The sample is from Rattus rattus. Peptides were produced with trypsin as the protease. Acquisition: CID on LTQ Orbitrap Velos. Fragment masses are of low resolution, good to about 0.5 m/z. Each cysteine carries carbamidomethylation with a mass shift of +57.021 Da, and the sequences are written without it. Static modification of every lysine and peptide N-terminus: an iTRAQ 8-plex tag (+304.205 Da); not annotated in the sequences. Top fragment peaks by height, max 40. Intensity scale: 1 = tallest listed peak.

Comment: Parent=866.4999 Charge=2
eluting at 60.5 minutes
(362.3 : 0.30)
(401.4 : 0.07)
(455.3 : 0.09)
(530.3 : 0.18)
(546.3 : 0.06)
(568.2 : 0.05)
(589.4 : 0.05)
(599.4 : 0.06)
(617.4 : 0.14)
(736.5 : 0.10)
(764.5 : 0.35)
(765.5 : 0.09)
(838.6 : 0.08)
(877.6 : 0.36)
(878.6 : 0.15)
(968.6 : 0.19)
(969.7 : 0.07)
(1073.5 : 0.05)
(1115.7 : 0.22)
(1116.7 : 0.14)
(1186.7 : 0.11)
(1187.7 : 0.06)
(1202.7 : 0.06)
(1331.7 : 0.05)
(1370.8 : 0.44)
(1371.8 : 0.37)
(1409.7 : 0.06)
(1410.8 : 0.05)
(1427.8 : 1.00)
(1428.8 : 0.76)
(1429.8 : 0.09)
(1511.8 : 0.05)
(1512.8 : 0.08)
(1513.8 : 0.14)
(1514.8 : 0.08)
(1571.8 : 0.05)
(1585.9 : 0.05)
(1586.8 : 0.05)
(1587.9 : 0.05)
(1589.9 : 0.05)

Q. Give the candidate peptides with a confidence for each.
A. GPSAFIPVEEILR
Confidence: 99%

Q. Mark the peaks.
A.
y3	401.4
y4	530.3
y8	968.6
y9	1115.7
y10	1186.7
y12	1370.8
b1	362.3
b3	546.3
b4	617.4
b5	764.5
b6	877.6
b8	1073.5
b9	1202.7
b10	1331.7
y7-NH3	838.6
b4-H2O	599.4
a4	589.4
a5	736.5
b5 M+1	765.5
b6 M+1	878.6
y8 M+1	969.7
y9 M+1	1116.7
y10 M+1	1187.7
y12 M+1	1371.8

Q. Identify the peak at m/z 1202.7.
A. The signal at m/z 1202.7 corresponds to b9, namely the first 9 residues (GPSAFIPVE), charge 1+.

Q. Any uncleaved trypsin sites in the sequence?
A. There are none.

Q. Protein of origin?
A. RCG31441 (Sesn2, A0A8I5Y865, Rattus norvegicus), residues 43 to 55.

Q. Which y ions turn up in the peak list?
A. y3, y4, y8, y9, y10 and y12.